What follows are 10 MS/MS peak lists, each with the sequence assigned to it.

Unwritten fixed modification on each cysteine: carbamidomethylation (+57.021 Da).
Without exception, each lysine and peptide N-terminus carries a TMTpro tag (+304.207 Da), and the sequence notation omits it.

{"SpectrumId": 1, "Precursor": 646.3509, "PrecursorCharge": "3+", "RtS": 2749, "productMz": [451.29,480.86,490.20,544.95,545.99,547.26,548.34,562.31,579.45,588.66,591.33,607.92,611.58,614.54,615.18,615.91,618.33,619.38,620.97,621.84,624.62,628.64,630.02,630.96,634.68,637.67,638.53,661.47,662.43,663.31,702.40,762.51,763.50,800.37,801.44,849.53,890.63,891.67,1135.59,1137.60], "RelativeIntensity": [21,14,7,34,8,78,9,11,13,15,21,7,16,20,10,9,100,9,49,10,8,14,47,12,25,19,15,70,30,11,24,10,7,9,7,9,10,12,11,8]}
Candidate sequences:
- QETHCQSTPLK 99%
PTMs: only the fixed ones | Formula: C70[13C]14H139N19[15N]4O26S | Explained intensity: 38% | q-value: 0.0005 | Species: Homo sapiens
Fragment matches: y1 at 451.29, y3 at 661.47, y4 at 762.51, y5 at 849.53, y7 at 1137.60, y8^2+ at 637.67, b2 at 562.31, b4 at 800.37, b5^2+ at 480.86, b6^2+ at 544.95, b7^2+ at 588.66, b7-H2O^2+ at 579.45, b8-H2O^2+ at 630.02, y3 iso1 at 662.43

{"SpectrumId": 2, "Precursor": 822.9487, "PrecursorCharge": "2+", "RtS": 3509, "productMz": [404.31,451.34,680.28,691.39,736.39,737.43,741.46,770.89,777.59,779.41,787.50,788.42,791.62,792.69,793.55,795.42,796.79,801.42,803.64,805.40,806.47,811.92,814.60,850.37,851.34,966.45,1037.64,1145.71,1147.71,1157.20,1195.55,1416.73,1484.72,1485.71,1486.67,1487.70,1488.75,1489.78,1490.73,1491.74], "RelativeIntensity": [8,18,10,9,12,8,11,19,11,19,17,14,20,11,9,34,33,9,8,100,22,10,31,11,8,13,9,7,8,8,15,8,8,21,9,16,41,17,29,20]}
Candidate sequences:
- GSCAGLSQEK 90%
PTMs: only the fixed ones | Formula: C56[13C]14H119N15[15N]4O23S | Explained intensity: 13% | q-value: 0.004 | Species: Homo sapiens
Fragment matches: y1 at 451.34, y4 at 795.42, b4 at 680.28, b6 at 850.37, y3-NH3 at 691.39, b6 iso1 at 851.34

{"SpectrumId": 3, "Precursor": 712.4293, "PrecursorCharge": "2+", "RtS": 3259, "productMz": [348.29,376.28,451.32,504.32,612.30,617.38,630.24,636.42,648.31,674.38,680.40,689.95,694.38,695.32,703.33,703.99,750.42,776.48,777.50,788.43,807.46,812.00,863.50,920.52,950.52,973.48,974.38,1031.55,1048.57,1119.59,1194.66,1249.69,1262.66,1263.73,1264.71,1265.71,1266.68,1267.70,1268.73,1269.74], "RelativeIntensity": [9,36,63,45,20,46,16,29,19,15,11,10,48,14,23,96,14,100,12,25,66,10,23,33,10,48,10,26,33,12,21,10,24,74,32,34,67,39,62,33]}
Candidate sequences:
- AQLGNGQK 99%
PTMs: only the fixed ones | Formula: C49[13C]14H108N14[15N]4O18 | Explained intensity: 40% | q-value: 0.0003 | Species: Homo sapiens
Fragment matches: y1 at 451.32, y3 at 636.42, y4 at 750.42, y5 at 807.46, y6 at 920.52, y7 at 1048.57, b1 at 376.28, b2 at 504.32, b3 at 617.38, b4 at 674.38, b5 at 788.43, b7 at 973.48, y7-NH3 at 1031.55, a1 at 348.29, parent-H2O^2+ at 703.33, b7 iso1 at 974.38

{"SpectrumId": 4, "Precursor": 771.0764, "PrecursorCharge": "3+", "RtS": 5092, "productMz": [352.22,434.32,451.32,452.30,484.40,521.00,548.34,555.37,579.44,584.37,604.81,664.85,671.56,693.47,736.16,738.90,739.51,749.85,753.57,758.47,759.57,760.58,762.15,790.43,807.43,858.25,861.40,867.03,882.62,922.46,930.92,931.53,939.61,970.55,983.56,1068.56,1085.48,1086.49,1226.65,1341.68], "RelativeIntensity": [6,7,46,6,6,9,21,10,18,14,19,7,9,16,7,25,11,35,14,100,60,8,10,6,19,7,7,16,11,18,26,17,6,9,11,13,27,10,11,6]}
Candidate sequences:
- ENPLPQGSVDYNNQK 99%
PTMs: only the fixed ones | Formula: C88[13C]14H161N23[15N]4O33 | Explained intensity: 72% | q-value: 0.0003 | Species: Homo sapiens
Fragment matches: y1 at 451.32, y2 at 579.44, y3 at 693.47, y4 at 807.43, y5 at 970.55, y6 at 1085.48, y9^2+ at 664.85, y13^2+ at 882.62, y14^2+ at 939.61, b2 at 548.34, b4 at 758.47, b6 at 983.56, b7^2+ at 521.00, b9 at 1226.65, b10 at 1341.68, b10^2+ at 671.56, b13^2+ at 867.03, b14^2+ at 930.92, y4-NH3 at 790.43, y6-NH3 at 1068.56, b8-H2O^2+ at 555.37, b9-H2O^2+ at 604.81, y1 iso1 at 452.30, b4 iso1 at 759.57, y6 iso1 at 1086.49

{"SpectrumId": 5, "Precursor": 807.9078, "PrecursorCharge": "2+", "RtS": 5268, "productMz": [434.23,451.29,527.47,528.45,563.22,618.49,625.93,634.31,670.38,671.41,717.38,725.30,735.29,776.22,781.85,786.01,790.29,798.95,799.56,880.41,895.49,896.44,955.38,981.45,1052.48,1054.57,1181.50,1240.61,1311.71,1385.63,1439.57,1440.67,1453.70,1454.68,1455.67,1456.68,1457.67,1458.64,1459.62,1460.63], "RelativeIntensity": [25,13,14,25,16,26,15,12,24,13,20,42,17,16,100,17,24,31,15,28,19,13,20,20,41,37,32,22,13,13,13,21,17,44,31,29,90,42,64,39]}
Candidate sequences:
- EEATYGVWAER 99%
PTMs: only the fixed ones | Formula: C66[13C]7H108N16[15N]2O23 | Explained intensity: 32% | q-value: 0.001 | Species: Homo sapiens
Fragment matches: y7 at 880.41, y8 at 981.45, y9 at 1052.48, y10 at 1181.50, b1 at 434.23, b2 at 563.22, b3 at 634.31, b4 at 735.29, b6 at 955.38, b7 at 1054.57, b8 at 1240.61, b9 at 1311.71, b10 at 1440.67, y6 or b4-H2O at 717.38, parent-H2O^2+ at 798.95

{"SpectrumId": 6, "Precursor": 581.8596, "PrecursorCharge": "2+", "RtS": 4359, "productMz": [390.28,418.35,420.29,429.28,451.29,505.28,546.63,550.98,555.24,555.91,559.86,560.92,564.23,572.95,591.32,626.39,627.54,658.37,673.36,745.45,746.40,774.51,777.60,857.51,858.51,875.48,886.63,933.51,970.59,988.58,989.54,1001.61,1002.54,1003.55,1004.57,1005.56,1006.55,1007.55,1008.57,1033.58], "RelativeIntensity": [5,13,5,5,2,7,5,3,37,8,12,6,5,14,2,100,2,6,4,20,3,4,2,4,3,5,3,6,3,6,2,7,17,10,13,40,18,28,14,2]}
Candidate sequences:
- ISPATTLR 99%
PTMs: only the fixed ones | Formula: C45[13C]7H92N12[15N]2O15 | Explained intensity: 21% | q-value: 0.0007 | Species: Homo sapiens
Fragment matches: y6 at 658.37, y7 at 745.45, b1 at 418.35, b2 at 505.28, b4 at 673.36, b5 at 774.51, b6 at 875.48, b7 at 988.58, b6-H2O at 857.51, b7-H2O at 970.59, a1 at 390.28, parent-H2O^2+ at 572.95, y7 iso1 at 746.40, b7 iso1 at 989.54

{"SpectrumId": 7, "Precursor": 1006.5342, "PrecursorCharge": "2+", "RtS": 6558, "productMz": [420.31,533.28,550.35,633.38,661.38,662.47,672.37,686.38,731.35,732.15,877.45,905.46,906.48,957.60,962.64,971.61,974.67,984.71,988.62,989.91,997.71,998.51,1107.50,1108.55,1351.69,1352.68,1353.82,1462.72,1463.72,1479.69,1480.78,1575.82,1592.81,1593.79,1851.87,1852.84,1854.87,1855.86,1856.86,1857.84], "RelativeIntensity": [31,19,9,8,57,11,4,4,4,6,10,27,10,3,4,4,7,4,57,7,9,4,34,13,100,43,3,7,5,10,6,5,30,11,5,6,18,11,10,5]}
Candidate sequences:
- DLQPFPTCQALVYR 90%
PTMs: only the fixed ones | Formula: C85[13C]7H143N21[15N]2O25S | Explained intensity: 72% | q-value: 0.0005 | Species: Homo sapiens
Fragment matches: y4 at 550.35, y9 at 1107.50, y11 at 1351.69, y12 at 1479.69, y13 at 1592.81, b1 at 420.31, b2 at 533.28, b3 at 661.38, b5 at 905.46, b6-H2O at 984.71, a3 at 633.38, a5 at 877.45, a6 at 974.67, parent-H2O^2+ at 997.71, b3 iso1 at 662.47, b5 iso1 at 906.48, y9 iso1 at 1108.55, y11 iso1 at 1352.68, y12 iso1 at 1480.78, y13 iso1 at 1593.79

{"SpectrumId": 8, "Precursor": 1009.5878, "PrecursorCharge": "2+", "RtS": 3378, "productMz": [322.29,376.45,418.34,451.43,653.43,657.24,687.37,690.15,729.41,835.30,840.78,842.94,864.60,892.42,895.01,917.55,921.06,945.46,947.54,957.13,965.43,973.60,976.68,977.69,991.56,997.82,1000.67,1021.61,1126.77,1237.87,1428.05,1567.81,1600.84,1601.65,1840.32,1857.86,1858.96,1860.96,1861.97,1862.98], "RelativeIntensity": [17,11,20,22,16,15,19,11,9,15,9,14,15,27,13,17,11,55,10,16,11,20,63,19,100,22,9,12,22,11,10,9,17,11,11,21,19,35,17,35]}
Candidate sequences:
- LSSGNEENKK 90%
PTMs: only the fixed ones | Formula: C68[13C]21H151N17[15N]6O28 | Explained intensity: 24% | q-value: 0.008 | Species: Homo sapiens
Fragment matches: y1 at 451.43, y3 at 997.82, y4 at 1126.77, y9 at 1600.84, b1 at 418.34, b6 at 892.42, b7 at 1021.61, b9 at 1567.81, y5-H2O at 1237.87, a6 at 864.60, parent-H2O^2+ at 1000.67, y9 iso1 at 1601.65

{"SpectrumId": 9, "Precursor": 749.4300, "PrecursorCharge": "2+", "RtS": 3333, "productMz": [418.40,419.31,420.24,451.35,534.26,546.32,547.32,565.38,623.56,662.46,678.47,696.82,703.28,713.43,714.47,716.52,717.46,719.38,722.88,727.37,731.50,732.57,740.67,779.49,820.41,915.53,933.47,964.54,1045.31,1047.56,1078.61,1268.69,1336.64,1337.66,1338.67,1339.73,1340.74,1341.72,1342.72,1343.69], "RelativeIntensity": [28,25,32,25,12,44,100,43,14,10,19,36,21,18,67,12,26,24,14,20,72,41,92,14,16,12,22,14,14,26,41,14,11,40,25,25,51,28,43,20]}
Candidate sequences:
- DNGGATINK 99%
PTMs: only the fixed ones | Formula: C51[13C]14H110N14[15N]4O21 | Explained intensity: 41% | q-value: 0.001 | Species: Homo sapiens
Fragment matches: y1 at 451.35, y2 at 565.38, y3 at 678.47, y4 at 779.49, y7 at 964.54, y8 at 1078.61, b1 at 420.24, b2 at 534.26, b5 at 719.38, b6 at 820.41, b7 at 933.47, b8 at 1047.56, y2-H2O at 547.32, b7-H2O at 915.53, parent-H2O^2+ at 740.67

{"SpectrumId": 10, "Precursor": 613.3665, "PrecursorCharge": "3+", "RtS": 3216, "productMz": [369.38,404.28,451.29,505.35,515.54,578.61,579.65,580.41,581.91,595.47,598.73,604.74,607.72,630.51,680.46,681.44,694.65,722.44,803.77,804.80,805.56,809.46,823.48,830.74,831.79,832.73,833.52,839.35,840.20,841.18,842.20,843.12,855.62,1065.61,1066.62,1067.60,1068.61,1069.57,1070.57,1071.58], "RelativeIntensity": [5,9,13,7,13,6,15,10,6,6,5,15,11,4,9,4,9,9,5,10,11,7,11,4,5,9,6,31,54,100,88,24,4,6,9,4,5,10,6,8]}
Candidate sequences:
- KYEETQK 90%
PTMs: only the fixed ones | Formula: C64[13C]21H139N13[15N]6O24 | Explained intensity: 16% | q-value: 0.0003 | Species: Homo sapiens
Fragment matches: y1 at 451.29, y3 at 680.46, y4 at 809.46, b1^2+ at 369.38, b3^2+ at 515.54, b5^2+ at 630.51, b6^2+ at 694.65, b4^2+ or y2 at 579.65, parent-H2O^3+ at 607.72, y3 iso1 at 681.44

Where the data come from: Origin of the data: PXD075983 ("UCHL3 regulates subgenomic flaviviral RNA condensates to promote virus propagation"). The sample was prepared from Homo sapiens. Sample details: strain: HEK293; material: streptavidin pulldown of cell lysate; extract: biotinylated proteins (BASU proximity labelling, streptavidin enrichment); mixed conditions: ZIKV sfRNA-BoxB or control RNA motif, Zika virus or mock infection. Protease: trypsin. Mass spectrometer Q Exactive HF, fragmentation CID. MS2 resolution: low (0.5 m/z tolerance).